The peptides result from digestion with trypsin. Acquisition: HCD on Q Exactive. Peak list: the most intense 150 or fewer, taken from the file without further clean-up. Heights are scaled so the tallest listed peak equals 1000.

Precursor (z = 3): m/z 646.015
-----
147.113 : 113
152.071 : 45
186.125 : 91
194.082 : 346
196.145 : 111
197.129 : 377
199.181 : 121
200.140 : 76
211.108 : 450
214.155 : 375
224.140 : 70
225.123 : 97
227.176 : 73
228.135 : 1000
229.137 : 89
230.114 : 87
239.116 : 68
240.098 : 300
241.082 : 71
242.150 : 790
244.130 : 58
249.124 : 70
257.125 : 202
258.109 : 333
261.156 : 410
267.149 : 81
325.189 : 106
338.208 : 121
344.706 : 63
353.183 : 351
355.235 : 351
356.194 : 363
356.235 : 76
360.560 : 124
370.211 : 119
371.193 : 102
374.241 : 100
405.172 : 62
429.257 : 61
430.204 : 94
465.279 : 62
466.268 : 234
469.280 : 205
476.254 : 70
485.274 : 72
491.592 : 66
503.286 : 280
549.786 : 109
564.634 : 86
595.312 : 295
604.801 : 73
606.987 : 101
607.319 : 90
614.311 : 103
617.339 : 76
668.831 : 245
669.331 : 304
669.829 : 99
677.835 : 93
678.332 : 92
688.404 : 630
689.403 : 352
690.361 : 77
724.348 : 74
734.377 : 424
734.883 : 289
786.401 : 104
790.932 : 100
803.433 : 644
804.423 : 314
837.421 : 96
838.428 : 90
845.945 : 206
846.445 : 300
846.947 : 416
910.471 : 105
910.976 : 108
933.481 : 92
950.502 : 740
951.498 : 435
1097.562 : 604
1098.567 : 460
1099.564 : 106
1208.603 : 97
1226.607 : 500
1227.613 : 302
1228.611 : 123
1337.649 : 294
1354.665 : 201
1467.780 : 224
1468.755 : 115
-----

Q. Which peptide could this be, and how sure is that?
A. VQQLLQEFFN[Deamidated]GKELNK (confidence 99%)

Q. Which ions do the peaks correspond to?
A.
ion	m/z
y1	147.113
y2	261.156
y3	374.241
y4	503.286
y6	688.404
y6^2	344.706
y7	803.433
y8	950.502
y9	1097.562
y10	1226.607
y11	1354.665
y11^2	677.835
y12	1467.780
y12^2	734.377
y13^2	790.932
b2	228.135
b3	356.194
b4	469.280
y2-NH3	244.130
y4-H2O	485.274
y7-NH3	786.401
y8-NH3	933.481
y10-H2O	1208.603
y10-H2O^2	604.801
y11-NH3	1337.649
y11-H2O^2	668.831
y11-NH3^2	669.331
y14-H2O^2	845.945
y14-NH3^2	846.445
y15-NH3^2	910.471
b2-NH3	211.108
a2	200.140
internal GK	186.125
internal LL-CO	199.181
internal QL-CO	214.155
internal LL	227.176
internal QE-CO	230.114
internal QE-H2O	240.098
internal QL	242.150
internal QQ	257.125
internal QE	258.109
internal LQE-H2O	353.183
internal QLL	355.235
internal QQL	370.211
internal LQE	371.193
b2+i	229.137
internal QLL+i	356.235
y11-NH3^2+i	669.829
y11^2+i	678.332
y6+i	689.403
y12^2+i	734.883
y14-NH3^2+i	846.947
y15-NH3^2+i	910.976
y8+i	951.498
y9+i	1098.567
y9+2i	1099.564
y10+i	1227.613
y10+2i	1228.611

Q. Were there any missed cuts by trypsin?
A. n = 1; after K12.

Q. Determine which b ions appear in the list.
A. b2, b3 and b4.

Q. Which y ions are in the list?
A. y1, y2, y3, y4, y6, y7, y8, y9, y10, y11, y12 and y13.